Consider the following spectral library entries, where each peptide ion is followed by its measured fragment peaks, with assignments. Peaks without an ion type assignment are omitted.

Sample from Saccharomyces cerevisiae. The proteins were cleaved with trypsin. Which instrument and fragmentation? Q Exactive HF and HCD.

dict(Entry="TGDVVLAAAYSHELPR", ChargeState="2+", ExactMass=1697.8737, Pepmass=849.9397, Mz=[110.071,136.076,175.120,272.127,272.172,274.104,340.190,345.178,355.161,373.172,377.180,385.255,454.229,472.241,585.329,614.328,638.354,651.363,738.395,901.452,972.490,1043.527,1114.566,1227.649,1326.721], h=[10,24,8,8,19,80,9,36,15,65,8,13,10,32,8,17,10,9,21,34,50,79,100,86,25], annotation=["imm(H)","imm(Y)","y1","GDV internal","y2","b3","ELP internal","a4","b4-18","b4","AAAY internal","y3","b5-18","b5","b6","y11^2","b7-18","y5","y6","y7","y8","y9","y10","y11","y12"])
P(correct): 0.90

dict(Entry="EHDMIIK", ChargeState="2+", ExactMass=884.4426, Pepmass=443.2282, Mz=[110.072,129.102,130.086,147.112,249.098,260.197,364.126,378.707,382.134,434.226,495.165,513.174,608.247,619.347,626.259], h=[24,100,58,80,27,24,49,17,21,23,58,30,23,24,23], annotation=["imm(H)","y1-18","y1-17","y1","b2-18","y2","b3-18","y6^2","b3","precursor-18^2","b4-18","b4","b5-18","y5","b5"])
P(correct): 0.99

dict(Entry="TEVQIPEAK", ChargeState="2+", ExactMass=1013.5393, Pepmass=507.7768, Mz=[129.102,130.086,147.112,183.148,200.139,201.124,203.103,211.144,213.087,218.150,227.101,228.134,231.097,298.139,330.168,347.192,426.235,444.245,557.330,667.377,668.364,685.392,784.455], h=[48,10,20,8,6,7,64,5,6,23,8,18,71,13,7,5,7,100,27,6,18,21,39], annotation=["y1-18","y1-17","y1","IP-28 internal","y2-18","y2-17","a2","IP internal","b2-18","y2","PE internal","VQ internal","b2","PEA internal","b3","y3","y4-18","y4","y5","y6-18","b6","y6","y7"])
P(correct): 0.99